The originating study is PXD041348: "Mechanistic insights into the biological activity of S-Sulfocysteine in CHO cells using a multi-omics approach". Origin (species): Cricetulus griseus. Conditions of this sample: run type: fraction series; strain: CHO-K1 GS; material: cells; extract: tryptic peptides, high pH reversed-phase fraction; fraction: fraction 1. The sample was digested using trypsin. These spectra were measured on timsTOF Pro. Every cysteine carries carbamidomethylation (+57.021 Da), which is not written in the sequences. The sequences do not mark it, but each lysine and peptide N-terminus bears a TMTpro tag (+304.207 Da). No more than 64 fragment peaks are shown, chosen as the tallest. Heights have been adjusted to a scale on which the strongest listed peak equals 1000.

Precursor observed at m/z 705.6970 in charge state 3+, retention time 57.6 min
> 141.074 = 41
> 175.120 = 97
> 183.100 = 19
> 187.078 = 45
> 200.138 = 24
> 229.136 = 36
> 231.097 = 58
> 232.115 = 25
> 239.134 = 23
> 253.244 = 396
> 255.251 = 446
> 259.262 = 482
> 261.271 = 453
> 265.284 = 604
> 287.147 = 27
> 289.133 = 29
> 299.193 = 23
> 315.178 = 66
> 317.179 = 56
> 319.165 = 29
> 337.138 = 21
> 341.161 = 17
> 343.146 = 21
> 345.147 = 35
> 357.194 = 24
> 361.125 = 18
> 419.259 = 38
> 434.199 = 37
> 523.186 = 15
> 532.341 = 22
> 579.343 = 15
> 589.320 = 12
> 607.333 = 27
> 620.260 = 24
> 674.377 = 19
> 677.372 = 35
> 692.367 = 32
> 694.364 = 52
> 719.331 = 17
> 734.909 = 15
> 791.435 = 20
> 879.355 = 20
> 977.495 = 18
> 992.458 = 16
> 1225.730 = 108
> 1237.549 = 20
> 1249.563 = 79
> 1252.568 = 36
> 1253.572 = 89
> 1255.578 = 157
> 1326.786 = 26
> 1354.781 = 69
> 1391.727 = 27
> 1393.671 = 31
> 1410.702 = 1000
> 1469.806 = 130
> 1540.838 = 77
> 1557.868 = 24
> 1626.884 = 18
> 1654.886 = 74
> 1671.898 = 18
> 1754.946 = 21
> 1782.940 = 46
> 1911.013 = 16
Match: GGSTSVKEDANQEAN
Match confidence: 0.85
Could also be: -
Mods: only the fixed ones
Chemical formula: C74[13C]14H145N21[15N]4O34
Mass error: -2.1 ppm
Share of listed intensity explained: 13%
Bond coverage: 9 of 14
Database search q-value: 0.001
Measured neutral mass: 2114.069 Da
Specificity: one end was not made by the enzyme
Residues the ladder does not order: G1-G2, S3-T4, V6-K7, E13-N15
Labelled peaks:
| m/z | ion |
|---|---|
| 419.259 | b(2) |
| 579.343 | a(4) |
| 589.320 | b(4)-H2O |
| 607.333 | b(4) |
| 694.364 | b(5) |
| 1225.730 | b(7) |
| 1326.786 | a(8) |
| 1354.781 | b(8) |
| 1469.806 | b(9) |
| 1540.838 | b(10) |
| 1626.884 | a(11) |
| 1654.886 | b(11) |
| 1754.946 | a(12) |
| 1782.940 | b(12) |